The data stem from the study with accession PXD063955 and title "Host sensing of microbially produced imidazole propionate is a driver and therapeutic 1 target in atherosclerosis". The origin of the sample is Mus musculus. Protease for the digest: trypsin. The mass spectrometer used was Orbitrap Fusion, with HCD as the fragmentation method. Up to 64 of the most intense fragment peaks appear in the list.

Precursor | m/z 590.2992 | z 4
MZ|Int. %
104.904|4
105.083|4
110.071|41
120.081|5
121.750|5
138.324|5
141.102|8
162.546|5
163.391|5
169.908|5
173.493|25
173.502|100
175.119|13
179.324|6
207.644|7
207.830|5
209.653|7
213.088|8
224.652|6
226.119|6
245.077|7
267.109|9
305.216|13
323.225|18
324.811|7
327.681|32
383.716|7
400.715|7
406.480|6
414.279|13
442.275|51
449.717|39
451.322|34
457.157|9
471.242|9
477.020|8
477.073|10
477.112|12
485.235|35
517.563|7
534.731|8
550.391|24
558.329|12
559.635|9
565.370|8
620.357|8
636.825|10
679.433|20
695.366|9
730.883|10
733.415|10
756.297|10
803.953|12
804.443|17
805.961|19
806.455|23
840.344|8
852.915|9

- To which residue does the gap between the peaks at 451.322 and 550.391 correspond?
  gap=99.069; residue=valine (V); residue mass=99.068

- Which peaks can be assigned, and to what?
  [(110.071, "imm H"), (305.216, "cleaved tag"), (327.681, "b3++"), (414.279, "a1"), (442.275, "b1"), (449.717, "b5++"), (451.322, "y1"), (457.157, "internal-PDED"), (485.235, "b6++"), (550.391, "y2"), (636.825, "y8-H2O++"), (679.433, "y3"), (695.366, "y9++"), (730.883, "y10++"), (852.915, "y12++")]

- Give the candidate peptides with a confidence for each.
  [TMTpro]-HPDEDAVESEEHEVK[TMTpro] (very strong, 99%)

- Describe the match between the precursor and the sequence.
  m/z calculated: 590.2981. Resulting error: +1.9 ppm.